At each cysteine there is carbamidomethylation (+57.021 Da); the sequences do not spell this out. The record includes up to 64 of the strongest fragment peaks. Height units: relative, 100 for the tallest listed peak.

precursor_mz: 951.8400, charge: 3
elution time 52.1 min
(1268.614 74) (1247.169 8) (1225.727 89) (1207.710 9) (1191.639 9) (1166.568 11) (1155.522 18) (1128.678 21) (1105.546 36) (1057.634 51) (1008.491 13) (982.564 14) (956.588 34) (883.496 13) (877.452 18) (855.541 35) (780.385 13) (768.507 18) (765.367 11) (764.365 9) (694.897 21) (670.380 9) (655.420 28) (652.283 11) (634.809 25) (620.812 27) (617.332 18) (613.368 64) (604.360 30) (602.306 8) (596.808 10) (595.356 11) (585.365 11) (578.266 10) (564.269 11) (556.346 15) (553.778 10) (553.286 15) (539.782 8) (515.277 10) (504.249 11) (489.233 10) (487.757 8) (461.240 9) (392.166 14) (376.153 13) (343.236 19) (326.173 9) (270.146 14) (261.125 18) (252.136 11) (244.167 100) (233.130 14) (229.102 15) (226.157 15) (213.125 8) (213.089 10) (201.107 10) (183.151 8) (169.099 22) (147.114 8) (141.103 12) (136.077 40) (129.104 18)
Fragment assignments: 147.114 y1 +K, 244.167 y2 +P, 343.236 y3 +V, 556.346 y5 +NV, 655.420 y6 +V, 768.507 y7 +L, 855.541 y8 +S, 956.588 y9 +T, 1057.634 y10 +T, 1128.678 y11 +A, 1225.727 y12 +P, 613.368 y12^2+, 694.897 y13^2+ +Y, 1247.169 y22^2+, 129.104 y1-H2O, 226.157 y2-H2O, 1207.710 y12-H2O, 604.360 y12-H2O^2+, 141.103 int(PA-CO), 169.099 int(PA), 201.107 int(PM-CO), 213.089 int(PD), 229.102 int(PM), 233.130 int(PY-CO), 252.136 int(PAT-H2O), 261.125 int(PY), 270.146 int(PAT), 326.173 int(LPD), 376.153 int(PDY), 392.166 int(YPM), 504.249 int(PDYK), 652.283 int(PYPMY), 764.365 int(PDYKPY), 136.077 imm(Y)
Call: MTKLPDYKPYPMYPATTSLVNVVPK - very strong, 99%
Modifications: none
Formula: C133H209N29O36S2
Theoretical neutral mass: 2852.4856 Da
Precursor error: +4.4 ppm
Taxon: Homo sapiens
Order not fixed by the main ion series: M1-K3, L4-M12, N21-V22

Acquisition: This one is from Homo sapiens. Fragmentation used: HCD.